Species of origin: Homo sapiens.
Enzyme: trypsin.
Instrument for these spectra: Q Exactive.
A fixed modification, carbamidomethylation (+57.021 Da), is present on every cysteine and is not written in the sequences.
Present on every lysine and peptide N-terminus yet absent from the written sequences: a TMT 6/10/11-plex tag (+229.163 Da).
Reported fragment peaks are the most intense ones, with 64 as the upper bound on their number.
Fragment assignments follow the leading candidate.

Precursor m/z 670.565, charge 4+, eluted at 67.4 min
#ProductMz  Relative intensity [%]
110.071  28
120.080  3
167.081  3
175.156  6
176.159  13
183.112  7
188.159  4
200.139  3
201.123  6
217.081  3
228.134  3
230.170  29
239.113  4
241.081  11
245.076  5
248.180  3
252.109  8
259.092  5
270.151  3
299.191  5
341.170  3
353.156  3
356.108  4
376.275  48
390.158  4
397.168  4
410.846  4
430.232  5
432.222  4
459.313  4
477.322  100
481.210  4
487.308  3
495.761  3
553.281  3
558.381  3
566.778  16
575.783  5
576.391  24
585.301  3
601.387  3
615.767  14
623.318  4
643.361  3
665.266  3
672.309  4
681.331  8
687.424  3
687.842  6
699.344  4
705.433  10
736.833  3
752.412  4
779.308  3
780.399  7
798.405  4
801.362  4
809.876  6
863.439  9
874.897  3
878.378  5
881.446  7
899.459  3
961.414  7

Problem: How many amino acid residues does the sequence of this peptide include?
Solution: It has 18 residues.

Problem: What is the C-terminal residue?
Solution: Lysine, written K.

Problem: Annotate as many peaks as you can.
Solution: y1 376.275; y2 477.322; y3 576.391; y4 705.433; b1 397.168; b3 665.266; b4 779.308; b4^2+ 390.158; b5 878.378; b8^2+ 615.767; b8^3+ 410.846; b9^2+ 672.309; b10^2+ 736.833; y2-H2O 459.313; y3-H2O 558.381; y4-H2O 687.424; b2-H3PO4 430.232; b4-H3PO4 681.331; b4-H3PO4^2+ 341.170; b5-H3PO4 780.399; b6-H3PO4 881.446; b6-H2O 961.414; b6-H2O^2+ 481.210; b8-H3PO4^2+ 566.778; b9-H3PO4^2+ 623.318; b10-H3PO4^2+ 687.842; b12-H3PO4^2+ 809.876; VT-H2O internal 183.112; NL-CO internal 200.139; VT internal 201.123; ED-CO internal 217.081; NL internal 228.134; TH internal 239.113; EE-H2O internal 241.081; ED internal 245.076; HN internal 252.109; EE internal 259.092; THN internal 353.156; H immonium 110.071; intact tag 230.170

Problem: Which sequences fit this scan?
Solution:
- S(ph)MHNVTHNLEEDEEEVTK (confident)

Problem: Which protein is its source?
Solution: Protein FAM83B (FAM83B, Q5T0W9), residues 709 to 726.

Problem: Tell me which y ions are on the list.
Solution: y1, y2, y3 and y4.